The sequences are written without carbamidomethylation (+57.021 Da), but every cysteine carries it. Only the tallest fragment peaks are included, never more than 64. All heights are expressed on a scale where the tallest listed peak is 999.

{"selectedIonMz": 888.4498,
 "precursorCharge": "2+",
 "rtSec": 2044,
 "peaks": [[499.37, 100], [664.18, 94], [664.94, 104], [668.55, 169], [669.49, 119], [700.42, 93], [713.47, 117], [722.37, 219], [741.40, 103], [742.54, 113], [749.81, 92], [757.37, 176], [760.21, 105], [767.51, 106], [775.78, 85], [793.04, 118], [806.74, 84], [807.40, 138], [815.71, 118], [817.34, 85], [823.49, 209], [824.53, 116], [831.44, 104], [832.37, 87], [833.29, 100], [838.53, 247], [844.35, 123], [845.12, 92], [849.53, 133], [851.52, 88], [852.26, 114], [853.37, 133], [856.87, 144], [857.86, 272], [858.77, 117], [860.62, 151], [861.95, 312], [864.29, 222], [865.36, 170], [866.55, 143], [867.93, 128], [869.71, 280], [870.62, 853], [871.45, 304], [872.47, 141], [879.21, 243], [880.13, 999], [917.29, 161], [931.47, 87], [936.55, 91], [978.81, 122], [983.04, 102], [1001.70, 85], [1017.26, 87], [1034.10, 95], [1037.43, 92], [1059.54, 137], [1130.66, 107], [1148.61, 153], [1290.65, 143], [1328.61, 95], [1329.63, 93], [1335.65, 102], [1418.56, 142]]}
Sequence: QKEGPPPAVDGMHVWK (prob. 0.90)
PTMs: none
Monoisotopic mass: 1774.8825 Da
Precursor error: +1.4 ppm
Cleavages seen: 2 of 15
Marked peaks:
700.42 → y5
757.37 → y6
1059.54 → b11-NH3

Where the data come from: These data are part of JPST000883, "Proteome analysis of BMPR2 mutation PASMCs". In terms of species, the sample is from Mus musculus. The study examines how deleting PERK changes the proteome of pulmonary artery smooth muscle cells carrying a BMPR2 mutation under hypoxia. Cells with conditional PERK knockout are compared with PERK-intact cells, all under hypoxia. Proteins were cut into peptides with trypsin. Note that the instrument was Orbitrap Fusion ETD. Fragment tolerance: 0.5 m/z.